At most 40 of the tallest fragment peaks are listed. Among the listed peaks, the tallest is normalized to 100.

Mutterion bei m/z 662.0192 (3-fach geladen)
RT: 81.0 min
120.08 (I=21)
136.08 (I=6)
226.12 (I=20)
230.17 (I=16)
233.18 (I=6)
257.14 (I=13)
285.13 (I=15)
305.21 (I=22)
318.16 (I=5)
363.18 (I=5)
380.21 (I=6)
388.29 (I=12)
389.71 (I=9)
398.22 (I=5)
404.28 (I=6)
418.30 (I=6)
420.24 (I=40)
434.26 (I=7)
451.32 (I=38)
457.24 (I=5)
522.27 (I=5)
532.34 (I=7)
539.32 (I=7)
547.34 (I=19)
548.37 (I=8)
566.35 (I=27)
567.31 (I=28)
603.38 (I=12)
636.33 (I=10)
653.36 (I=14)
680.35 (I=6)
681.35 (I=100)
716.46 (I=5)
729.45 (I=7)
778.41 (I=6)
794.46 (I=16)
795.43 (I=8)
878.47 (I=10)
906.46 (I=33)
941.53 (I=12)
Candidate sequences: {"[+304.2071]-DFNPQHFLDDK[+304.2071]": "near certain, 99%"}
Modifications: a TMTpro tag on the N-terminus and a TMTpro tag on K11 | Precursor error: +0.5 ppm | Explained intensity: 73% | Bond coverage: 9 of 10 | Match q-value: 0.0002 | Protein's organism: Rattus norvegicus | Residues the ladder does not order: L8-D9
Annotation: 120.08 = imm F, 226.12 = int(PQ), 257.14 = int(HF-CO), 285.13 = int(HF), 305.21 = cleaved tag, 363.18 = int(PQH), 398.22 = int(HFL), 420.24 = b1, 451.32 = y1, 522.27 = b6++, 539.32 = a2, 566.35 = y2, 567.31 = b2, 653.36 = a3, 681.35 = b3, 778.41 = b4, 794.46 = y4, 878.47 = a5, 906.46 = b5, 941.53 = y5

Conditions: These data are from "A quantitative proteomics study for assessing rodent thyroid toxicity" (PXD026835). The sample comes from Rattus norvegicus. The sample: strain: Wistar (RjHan:WI), male; material: liver; fraction: 2. Digestion: trypsin. Fragmentation was carried out by HCD, with Q Exactive HF as the instrument.